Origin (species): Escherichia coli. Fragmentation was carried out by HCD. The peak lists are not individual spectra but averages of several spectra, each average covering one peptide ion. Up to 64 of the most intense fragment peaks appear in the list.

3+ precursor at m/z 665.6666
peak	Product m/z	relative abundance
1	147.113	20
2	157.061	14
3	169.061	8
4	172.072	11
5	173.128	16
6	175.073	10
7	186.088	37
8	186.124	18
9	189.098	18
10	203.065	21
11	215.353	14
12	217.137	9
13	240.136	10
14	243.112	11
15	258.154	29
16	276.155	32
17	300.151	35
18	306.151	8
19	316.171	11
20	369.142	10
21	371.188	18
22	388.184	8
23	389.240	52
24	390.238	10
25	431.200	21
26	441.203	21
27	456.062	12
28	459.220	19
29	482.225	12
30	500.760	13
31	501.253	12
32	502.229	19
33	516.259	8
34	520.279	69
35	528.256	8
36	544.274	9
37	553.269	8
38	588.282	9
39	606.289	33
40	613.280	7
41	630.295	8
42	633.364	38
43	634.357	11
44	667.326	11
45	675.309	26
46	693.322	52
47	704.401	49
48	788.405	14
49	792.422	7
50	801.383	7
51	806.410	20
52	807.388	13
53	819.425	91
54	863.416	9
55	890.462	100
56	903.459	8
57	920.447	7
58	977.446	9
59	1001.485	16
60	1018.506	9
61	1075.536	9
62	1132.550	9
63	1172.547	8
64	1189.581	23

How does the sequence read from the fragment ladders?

Precursor: m/z 665.6666; charge: 3+; neutral mass: 1993.978 Da.

Start at 19.018 (water plus a proton) and follow the y series from the C-terminus:
y1 147.113: +128.095 = K
y2 276.155: +129.042 = E
y3 389.240: +113.085 = L/I
y4 520.279: +131.039 = M
y5 633.364: +113.085 = L/I
y6 704.401: +71.037 = A
y7 819.425: +115.024 = D
y8 890.462: +71.037 = A
y9 1018.506: +128.044 = Q
y10 1075.536: +57.030 = G
y11 1132.550: +57.014 = G
y12 1189.581: +57.031 = G
From the last y ion to the whole peptide (MH+): 805.40 = an unassigned stretch

b ladder, read from the N-terminal end, beginning with a proton (1.007):
b2 203.065: +202.058 = a gap that could be A + M, or C + V, or D + S
b4 388.184: +185.119 = a gap that could be G + K
b5 459.220: +71.036 = A
b6 606.289: +147.069 = F
b7 693.322: +87.033 = S
b8 806.410: +113.088 = L/I
b9 863.416: +57.006 = G
b10 920.447: +57.031 = G

Reading, N- to C-terminus: [gap 202.058][gap 185.119]AFSLGGGQADALMLEK (unresolved stretches are given as masses). Any L could be I.

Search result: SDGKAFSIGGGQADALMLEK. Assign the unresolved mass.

202.058 Da is SD, whose residues add up to 202.059.
185.119 Da is GK, whose residues add up to 185.116.
Whole peptide: calculated 1993.978 Da, measured 1993.978.

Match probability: 0.99
Peaks accounted for: {"890.462": "y8", "819.425": "y7", "520.279": "y4", "389.240": "y3", "693.322": "b7", "704.401": "y6", "633.364": "y5", "186.088": "internal GQ", "300.151": "internal DAL", "606.289": "b6", "276.155": "y2", "675.309": "b7-H2O", "1189.581": "y12", "203.065": "b2", "431.200": "internal DALM", "441.203": "b5-H2O", "147.113": "y1", "806.410": "b8", "459.220": "b5", "371.188": "internal ADAL", "186.124": "internal GK", "1001.485": "y9-NH3", "788.405": "b8-H2O", "500.760": "y9-H2O^2", "501.253": "y9-NH3^2", "243.112": "internal GGQ", "634.357": "y5 M+1", "172.072": "internal GGG", "316.171": "internal ALM", "175.073": "a2", "390.238": "y3 M+1", "1132.550": "y11", "1075.536": "y10", "588.282": "b6-H2O", "863.416": "b9", "1018.506": "y9", "388.184": "b4", "553.269": "b12^2", "1172.547": "y12-NH3", "920.447": "b10"}